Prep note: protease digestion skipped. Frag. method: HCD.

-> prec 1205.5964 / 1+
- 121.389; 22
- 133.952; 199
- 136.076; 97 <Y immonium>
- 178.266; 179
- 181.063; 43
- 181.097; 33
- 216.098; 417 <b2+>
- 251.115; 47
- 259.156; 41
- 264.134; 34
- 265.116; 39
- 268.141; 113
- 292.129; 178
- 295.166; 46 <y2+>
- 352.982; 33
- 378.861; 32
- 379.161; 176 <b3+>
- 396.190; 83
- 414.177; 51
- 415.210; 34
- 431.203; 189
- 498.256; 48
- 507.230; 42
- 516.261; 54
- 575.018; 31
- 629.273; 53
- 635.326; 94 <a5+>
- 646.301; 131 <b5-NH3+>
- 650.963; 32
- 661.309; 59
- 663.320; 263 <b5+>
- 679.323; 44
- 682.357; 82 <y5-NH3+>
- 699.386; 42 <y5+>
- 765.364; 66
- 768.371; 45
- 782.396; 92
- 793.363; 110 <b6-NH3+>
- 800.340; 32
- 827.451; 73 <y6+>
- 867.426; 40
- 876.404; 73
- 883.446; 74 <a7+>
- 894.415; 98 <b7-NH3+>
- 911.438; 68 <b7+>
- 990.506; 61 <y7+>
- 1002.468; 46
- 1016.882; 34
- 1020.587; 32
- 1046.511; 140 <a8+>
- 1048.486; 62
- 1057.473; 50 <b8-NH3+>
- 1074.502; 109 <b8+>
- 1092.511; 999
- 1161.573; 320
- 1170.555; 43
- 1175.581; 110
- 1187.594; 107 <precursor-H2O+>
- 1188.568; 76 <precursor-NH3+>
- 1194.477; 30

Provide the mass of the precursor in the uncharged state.
Subtract 1.00728 from the m/z and multiply the result by 1: 1204.589 Da.

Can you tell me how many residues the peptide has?
Length: 9 residues.

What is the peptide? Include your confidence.
SQYQRFTYL (99%)

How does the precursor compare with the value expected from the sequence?
Theoretical m/z = 1205.5949, thus error = +1.2 ppm.